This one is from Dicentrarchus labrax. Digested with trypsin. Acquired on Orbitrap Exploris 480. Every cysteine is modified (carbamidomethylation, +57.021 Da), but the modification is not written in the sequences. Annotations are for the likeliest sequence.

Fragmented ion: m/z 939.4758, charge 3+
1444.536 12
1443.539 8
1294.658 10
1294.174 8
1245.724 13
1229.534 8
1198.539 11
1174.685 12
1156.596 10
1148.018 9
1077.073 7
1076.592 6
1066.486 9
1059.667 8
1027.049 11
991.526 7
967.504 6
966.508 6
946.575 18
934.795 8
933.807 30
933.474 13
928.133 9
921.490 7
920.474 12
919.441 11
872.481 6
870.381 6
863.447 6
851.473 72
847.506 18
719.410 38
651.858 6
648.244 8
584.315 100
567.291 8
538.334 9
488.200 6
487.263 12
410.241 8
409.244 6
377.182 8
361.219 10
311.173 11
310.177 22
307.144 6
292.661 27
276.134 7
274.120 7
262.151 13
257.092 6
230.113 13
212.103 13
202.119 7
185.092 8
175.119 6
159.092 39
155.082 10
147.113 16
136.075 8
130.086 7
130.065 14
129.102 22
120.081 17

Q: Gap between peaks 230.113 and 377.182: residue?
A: The interval measures 147.069 and matches phenylalanine (F), residue mass 147.068.

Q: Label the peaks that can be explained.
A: 147.113 is y1 +K; 310.177 is y2 +Y; 409.244 is y3 +V; 719.410 is y6 +PNV; 847.506 is y7 +K; 946.575 is y8 +V; 1059.667 is y9 +I; 1174.685 is y10 +D; 1245.724 is y11 +A; 872.481 is y17²⁺; 991.526 is y19²⁺ +TH; 1027.049 is y20²⁺ +A; 1076.592 is y21²⁺ +V; 1156.596 is y22²⁺ +C; 1294.174 is y24²⁺ +FQ; 230.113 is b2 +QT; 377.182 is b3 +F; 129.102 is y1-H2O; 130.086 is y1-NH3; 212.103 is b2-H2O; 648.244 is b5-NH3; 1198.539 is b11-NH3; 870.381 is b17-H2O²⁺; 202.119 is a2; 933.474 is p-H2O³⁺; 933.807 is p-NH3³⁺; 311.173 is internal-PNV; 410.241 is internal-PNVV; 120.081 is imm(F); 136.075 is imm(Y)

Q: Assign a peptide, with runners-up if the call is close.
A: QTFQCVATHAAGNGQADIVKPNVVYK
Match confidence: 99%
Likely also present: WSGSTPICSHDTGDNCADPGIPPGASR (3+, m/z 938.07): 175.119 is y1; 262.151 is y2; 274.120 is b2; 487.263 is y5; 584.315 is y6; 851.473 is y9; 966.508 is y10